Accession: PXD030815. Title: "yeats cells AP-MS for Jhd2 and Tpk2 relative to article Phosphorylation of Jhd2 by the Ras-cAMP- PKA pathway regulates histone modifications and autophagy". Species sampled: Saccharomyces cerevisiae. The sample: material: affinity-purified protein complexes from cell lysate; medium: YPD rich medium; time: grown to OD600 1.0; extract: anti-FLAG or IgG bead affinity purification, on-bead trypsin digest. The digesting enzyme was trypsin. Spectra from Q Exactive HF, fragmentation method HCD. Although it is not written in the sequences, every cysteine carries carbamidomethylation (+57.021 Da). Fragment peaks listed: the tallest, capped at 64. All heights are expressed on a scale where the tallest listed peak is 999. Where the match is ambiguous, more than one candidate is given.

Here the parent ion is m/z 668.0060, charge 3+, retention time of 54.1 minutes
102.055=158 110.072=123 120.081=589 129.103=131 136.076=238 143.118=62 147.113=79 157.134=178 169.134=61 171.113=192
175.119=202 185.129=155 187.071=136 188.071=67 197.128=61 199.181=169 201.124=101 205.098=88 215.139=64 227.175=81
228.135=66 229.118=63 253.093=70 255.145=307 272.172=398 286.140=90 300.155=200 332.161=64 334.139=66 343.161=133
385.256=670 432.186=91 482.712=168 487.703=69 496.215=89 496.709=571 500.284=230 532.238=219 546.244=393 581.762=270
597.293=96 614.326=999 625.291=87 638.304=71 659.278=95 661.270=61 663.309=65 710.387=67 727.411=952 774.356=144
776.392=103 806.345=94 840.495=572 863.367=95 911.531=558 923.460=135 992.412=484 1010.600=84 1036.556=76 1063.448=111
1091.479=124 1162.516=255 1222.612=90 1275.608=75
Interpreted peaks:
102.055,imm(E)
110.072,imm(H)
120.081,imm(F)
136.076,imm(Y)
143.118,int(VA-CO)
157.134,int(AL-CO)
171.113,int(VA)
175.119,y1
185.129,int(AL)
187.071,int(GE)
199.181,int(LL-CO)
201.124,int(EV-CO)
205.098,int(FG)
227.175,int(LL)
228.135,int(LN)
229.118,int(EV)
253.093,int(DH)
255.145,y2-NH3
272.172,y2
286.140,int(GEV)
300.155,int(EVA)
334.139,int(FGE)
343.161,int(LND)
385.256,y3
432.186,b7^2
487.703,b8-H2O^2
496.215,b4
496.709,b8^2
500.284,y4
546.244,b9^2
581.762,b10^2
614.326,y5
638.304,b11^2
659.278,b5
710.387,y6-NH3
727.411,y6
806.345,b6
840.495,y7
863.367,b7
911.531,y8
992.412,b8
1010.600,y9
1091.479,b9
1162.516,b10
1275.608,b11
Candidate: KDHDYFGEVALLNDLPR
Conf.: high, 99%
Calculated mass: 2000.9956 Da | Error: +0.3 ppm | Intensity explained: 85% | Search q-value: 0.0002 | Protein match: cAMP-dependent protein kinase regulatory subunit (BCY1, P07278) | Protein positions: 361-377 | Species: Saccharomyces cerevisiae | Precursor neutral mass: 2000.996 Da